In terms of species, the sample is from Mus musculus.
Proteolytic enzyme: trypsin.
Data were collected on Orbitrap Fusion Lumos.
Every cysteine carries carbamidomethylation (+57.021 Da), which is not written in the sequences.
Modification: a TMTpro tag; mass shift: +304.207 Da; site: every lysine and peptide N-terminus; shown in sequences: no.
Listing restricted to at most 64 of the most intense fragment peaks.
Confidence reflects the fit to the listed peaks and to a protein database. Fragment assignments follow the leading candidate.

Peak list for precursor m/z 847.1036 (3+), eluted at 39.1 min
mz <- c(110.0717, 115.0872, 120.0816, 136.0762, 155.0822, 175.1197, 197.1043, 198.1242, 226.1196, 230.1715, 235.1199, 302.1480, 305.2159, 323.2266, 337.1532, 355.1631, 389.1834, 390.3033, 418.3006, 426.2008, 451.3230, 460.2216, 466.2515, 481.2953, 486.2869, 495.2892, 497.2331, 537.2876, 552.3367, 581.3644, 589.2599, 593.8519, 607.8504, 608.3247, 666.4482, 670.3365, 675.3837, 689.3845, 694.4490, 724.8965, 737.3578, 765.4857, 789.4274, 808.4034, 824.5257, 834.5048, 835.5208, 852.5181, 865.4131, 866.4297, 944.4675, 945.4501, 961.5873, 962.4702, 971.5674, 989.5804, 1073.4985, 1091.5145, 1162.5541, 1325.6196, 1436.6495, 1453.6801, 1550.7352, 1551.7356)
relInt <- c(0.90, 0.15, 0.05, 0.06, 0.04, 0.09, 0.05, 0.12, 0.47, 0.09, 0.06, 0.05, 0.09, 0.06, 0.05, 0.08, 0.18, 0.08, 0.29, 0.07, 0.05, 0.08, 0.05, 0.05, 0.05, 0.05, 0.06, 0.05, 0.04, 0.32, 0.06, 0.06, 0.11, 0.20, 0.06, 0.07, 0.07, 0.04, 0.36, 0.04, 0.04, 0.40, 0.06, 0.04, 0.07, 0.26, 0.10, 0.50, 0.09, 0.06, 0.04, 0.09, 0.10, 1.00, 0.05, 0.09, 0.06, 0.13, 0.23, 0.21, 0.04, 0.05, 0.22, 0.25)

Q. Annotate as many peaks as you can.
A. 175.1197 -> y1, 537.2876 -> y5, 608.3247 -> y6, 737.3578 -> y7, 808.4034 -> y8, 865.4131 -> y9, 962.4702 -> y10, 1091.5145 -> y11, 1162.5541 -> y12, 1325.6196 -> y13, 1453.6801 -> y14, 1550.7352 -> y15, 418.3006 -> b1, 581.3644 -> b2, 694.4490 -> b3, 765.4857 -> b4, 852.5181 -> b5, 989.5804 -> b6, 495.2892 -> b6²⁺, 607.8504 -> b8²⁺, 689.3845 -> b9²⁺, 724.8965 -> b10²⁺, 789.4274 -> b11²⁺, 302.1480 -> y3-NH3, 944.4675 -> y10-H2O, 945.4501 -> y10-NH3, 1073.4985 -> y11-H2O, 1436.6495 -> y14-NH3, 834.5048 -> b5-H2O, 971.5674 -> b6-H2O, 486.2869 -> b6-H2O²⁺, 390.3033 -> a1, 666.4482 -> a3, 824.5257 -> a5, 961.5873 -> a6, 155.0822 -> int(PG), 198.1242 -> int(PQ-CO), 226.1196 -> int(PQ), 235.1199 -> int(HP), 355.1631 -> int(AEPG), 389.1834 -> int(PQY), 426.2008 -> int(PGAEA), 460.2216 -> int(PQYA), 589.2599 -> int(PQYAE), 110.0717 -> imm(H), 120.0816 -> imm(F), 136.0762 -> imm(Y), 305.2159 -> whole tag, 1551.7356 -> y15 iso1

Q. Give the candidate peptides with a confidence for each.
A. LYLASHPQYAEPGAEAAFSGR
Estimated confidence: 99%
Competing matches: nothing close

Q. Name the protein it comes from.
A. SH2B adapter protein 1 (Sh2b1, Q91ZM2), residues 47 to 67.